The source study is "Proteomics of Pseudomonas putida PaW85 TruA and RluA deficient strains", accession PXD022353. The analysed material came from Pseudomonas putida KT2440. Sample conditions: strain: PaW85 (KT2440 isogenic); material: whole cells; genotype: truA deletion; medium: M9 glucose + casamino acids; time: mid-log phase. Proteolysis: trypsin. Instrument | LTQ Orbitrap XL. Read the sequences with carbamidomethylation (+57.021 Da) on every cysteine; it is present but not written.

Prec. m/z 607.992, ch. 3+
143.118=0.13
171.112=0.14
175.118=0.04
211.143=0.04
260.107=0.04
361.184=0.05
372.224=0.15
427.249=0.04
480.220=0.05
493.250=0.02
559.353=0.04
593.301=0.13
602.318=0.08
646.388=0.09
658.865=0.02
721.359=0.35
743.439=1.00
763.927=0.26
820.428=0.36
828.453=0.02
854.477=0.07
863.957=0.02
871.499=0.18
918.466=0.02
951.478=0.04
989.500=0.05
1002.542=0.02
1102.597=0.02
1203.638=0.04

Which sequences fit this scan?
1. VHNELQVMQPSSILAR (0.85)
2. VHNEIQVMQPSSILAR (0.10)

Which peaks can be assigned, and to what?
175.12 = y1, 260.11 = internal MQ, 361.18 = b6^2, 372.22 = y7^2, 427.25 = y8-18^2, 480.22 = b4, 559.35 = y5, 593.30 = b5, 602.32 = prec-17^3, 646.39 = y6, 721.36 = b6, 743.44 = y7, 820.43 = b7, 854.48 = y8-17, 871.50 = y8, 951.48 = b8, 1002.54 = y9

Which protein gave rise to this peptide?
Lipoprotein (PP_1322, Q88N90), residues 108 to 123.

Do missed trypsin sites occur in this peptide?
There are none.

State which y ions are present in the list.
y1, y5, y6, y7, y8 and y9.

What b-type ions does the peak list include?
b4, b5, b6, b7 and b8.